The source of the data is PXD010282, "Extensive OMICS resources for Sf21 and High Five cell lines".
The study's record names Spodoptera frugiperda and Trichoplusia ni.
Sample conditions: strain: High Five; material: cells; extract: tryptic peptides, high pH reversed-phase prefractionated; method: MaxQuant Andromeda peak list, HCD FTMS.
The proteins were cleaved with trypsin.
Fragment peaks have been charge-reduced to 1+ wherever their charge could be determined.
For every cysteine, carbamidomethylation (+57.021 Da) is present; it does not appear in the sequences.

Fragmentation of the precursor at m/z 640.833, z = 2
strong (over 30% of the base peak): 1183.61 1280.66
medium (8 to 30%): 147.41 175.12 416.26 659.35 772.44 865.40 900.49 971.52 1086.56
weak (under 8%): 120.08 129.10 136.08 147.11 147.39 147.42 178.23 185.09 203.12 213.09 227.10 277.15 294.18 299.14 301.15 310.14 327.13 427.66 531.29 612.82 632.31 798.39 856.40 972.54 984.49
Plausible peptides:
1. PPDAQLQDIQR	high
Mods: none
Chemical formula: C54H89N17O19
Matched intensity: 79%
Neutral mass: 1279.651 Da
Cleavage: one end was not made by the enzyme
Order taken from the database: I9-Q10
Peak identities:
| m/z | ion |
|---|---|
| 175.12 | y1 |
| 185.09 | internal PD-CO |
| 213.09 | internal PD |
| 310.14 | b3 |
| 416.26 | y3 |
| 531.29 | y4 |
| 632.31 | parent-NH3++ |
| 659.35 | y5 |
| 772.44 | y6 |
| 865.40 | b8 |
| 900.49 | y7 |
| 971.52 | y8 |
| 1086.56 | y9 |
| 1183.61 | y10 |
| 1280.66 | parent |